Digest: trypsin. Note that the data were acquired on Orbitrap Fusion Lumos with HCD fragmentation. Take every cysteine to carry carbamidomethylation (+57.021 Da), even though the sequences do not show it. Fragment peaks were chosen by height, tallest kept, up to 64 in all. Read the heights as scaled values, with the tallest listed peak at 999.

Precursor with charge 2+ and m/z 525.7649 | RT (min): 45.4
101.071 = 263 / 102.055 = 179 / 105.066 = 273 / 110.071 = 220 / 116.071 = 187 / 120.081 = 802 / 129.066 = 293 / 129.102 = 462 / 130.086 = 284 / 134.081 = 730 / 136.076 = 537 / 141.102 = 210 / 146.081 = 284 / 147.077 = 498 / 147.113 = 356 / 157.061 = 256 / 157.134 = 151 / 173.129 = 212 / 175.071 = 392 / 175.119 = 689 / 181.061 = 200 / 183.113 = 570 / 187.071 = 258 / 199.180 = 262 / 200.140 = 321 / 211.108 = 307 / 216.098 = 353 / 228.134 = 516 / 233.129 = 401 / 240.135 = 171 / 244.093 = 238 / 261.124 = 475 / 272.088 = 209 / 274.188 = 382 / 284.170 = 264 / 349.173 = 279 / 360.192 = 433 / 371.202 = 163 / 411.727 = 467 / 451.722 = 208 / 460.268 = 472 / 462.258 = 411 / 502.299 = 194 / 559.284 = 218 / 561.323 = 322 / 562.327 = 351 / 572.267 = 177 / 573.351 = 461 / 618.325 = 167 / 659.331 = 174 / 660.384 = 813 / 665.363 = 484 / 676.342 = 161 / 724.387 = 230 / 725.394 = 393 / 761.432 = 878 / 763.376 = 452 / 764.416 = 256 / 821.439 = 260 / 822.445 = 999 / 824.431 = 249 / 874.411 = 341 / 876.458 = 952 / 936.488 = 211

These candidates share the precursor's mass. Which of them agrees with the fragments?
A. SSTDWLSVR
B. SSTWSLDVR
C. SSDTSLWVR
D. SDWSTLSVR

SSDTSLWVR, candidate C. Ion types: b and y; matched: 5 for A, 5 for B, 8 for C and 2 for D.

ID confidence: high
Peaks accounted for: [(147.077, "a2+"), (157.061, "b2-H2O+"), (175.071, "b2+"), (175.119, "y1+"), (272.088, "b3-H2O+"), (274.188, "y2+"), (460.268, "y3+"), (573.351, "y4+"), (660.384, "y5+"), (761.432, "y6+"), (876.458, "y7+")]